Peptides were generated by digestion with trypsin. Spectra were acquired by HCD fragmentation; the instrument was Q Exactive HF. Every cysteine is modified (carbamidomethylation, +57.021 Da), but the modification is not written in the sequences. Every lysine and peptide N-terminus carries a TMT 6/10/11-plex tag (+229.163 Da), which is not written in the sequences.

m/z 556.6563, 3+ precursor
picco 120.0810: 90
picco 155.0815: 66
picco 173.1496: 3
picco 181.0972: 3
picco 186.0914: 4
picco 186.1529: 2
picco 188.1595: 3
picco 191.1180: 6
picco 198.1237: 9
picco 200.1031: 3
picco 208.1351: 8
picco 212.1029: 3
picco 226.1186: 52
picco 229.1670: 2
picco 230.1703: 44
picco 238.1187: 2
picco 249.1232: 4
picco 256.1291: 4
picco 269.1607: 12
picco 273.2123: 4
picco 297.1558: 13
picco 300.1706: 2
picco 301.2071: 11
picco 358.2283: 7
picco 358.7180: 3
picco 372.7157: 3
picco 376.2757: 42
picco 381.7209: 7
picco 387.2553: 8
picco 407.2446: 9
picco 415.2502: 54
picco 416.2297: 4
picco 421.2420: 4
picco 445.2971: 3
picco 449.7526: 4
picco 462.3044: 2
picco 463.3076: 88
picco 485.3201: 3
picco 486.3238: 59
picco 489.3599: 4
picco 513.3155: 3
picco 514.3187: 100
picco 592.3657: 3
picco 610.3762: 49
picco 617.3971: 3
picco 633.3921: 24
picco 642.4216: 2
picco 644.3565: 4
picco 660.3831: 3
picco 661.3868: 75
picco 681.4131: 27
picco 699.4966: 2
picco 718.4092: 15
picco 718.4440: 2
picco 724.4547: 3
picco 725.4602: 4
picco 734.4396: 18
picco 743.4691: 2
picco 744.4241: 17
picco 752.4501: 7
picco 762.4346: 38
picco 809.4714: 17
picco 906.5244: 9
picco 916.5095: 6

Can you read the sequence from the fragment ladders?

Precursor (3+) at m/z 556.6563: neutral mass 1666.947 Da.

Reading the y ions from the C-terminus, with water plus a proton (19.018) as the start:
y1 376.2757: +357.2579 = K(+229.16)
y2 463.3076: +87.0319 = S
y3 610.3762: +147.0686 = F
y4 681.4131: +71.0369 = A
y5 752.4501: +71.0370 = A
y6 809.4714: +57.0213 = G
y7 906.5244: +97.0530 = P
Last y -> MH+ (whole peptide): 761.43 = a stretch of undetermined residues

b series read N-terminus first; origin at a proton (1.007):
b1 301.2071: +300.1998 = A with the terminal +229.16
b2 358.2283: +57.0212 = G
b3 415.2502: +57.0219 = G
b4 514.3187: +99.0685 = V
b5 661.3868: +147.0681 = F
b6 762.4346: +101.0478 = T
b8 916.5095: +154.0749 = a mass that would fit G + P

We match the spectrum to AGGVFTPGAAFSK, calculated mass 1666.945 Da.

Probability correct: 0.99
Marked peaks: immonium F (120.0810), int(PG) (155.0815), int(GAA) (200.1031), int(PGA) (226.1186), tag ion (230.1703), int(TPG-H2O) (238.1187), int(FT) (249.1232), int(TPG) (256.1291), a1 (273.2123), int(PGAA) (297.1558), b1 (301.2071), b2 (358.2283), y1 (376.2757), a3 (387.2553), b3 (415.2502), y2-H2O (445.2971), y2 (463.3076), a4 (486.3238), b4 (514.3187), y3-H2O (592.3657), y3 (610.3762), a5 (633.3921), b5 (661.3868), y4 (681.4131), y5-H2O (734.4396), b6-H2O (744.4241), y5 (752.4501), b6 (762.4346), y6 (809.4714), y7 (906.5244), b8 (916.5095)